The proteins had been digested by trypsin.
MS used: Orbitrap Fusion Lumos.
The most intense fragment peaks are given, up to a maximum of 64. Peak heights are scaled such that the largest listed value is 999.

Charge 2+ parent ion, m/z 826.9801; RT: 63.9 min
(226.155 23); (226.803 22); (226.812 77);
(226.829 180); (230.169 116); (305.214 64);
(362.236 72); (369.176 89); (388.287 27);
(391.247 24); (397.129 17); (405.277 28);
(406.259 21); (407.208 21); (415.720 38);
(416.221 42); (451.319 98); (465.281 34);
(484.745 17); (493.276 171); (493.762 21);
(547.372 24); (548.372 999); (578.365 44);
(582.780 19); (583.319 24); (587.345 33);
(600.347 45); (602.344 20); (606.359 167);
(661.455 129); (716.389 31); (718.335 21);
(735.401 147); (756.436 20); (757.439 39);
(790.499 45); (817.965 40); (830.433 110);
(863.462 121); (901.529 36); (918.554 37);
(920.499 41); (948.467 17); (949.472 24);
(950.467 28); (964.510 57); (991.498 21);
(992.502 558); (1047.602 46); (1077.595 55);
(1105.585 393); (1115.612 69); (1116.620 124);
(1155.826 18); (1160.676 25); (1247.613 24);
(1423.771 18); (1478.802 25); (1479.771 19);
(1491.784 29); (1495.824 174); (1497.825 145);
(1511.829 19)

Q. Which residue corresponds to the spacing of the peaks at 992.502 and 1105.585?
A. For a gap of 113.083, the match is leucine or isoleucine (L/I), with residue mass 113.084.

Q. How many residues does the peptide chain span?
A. 9 residues.

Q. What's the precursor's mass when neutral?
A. It is 1651.946 Da, since (m/z − 1.00728) × 2 gives that value.

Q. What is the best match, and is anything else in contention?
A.
1) (tmtpro)-GMIEQEIPK(tmtpro) (prob. 99%)

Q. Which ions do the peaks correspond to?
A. 305.214 (cleaved tag), 362.236 (b1), 451.319 (y1), 465.281 (a2), 493.276 (b2), 548.372 (y2), 578.365 (a3), 606.359 (b3), 661.455 (y3), 735.401 (b4), 790.499 (y4), 863.462 (b5), 901.529 (y5-NH3), 918.554 (y5), 964.510 (a6), 992.502 (b6), 1047.602 (y6), 1077.595 (a7), 1105.585 (b7), 1160.676 (y7)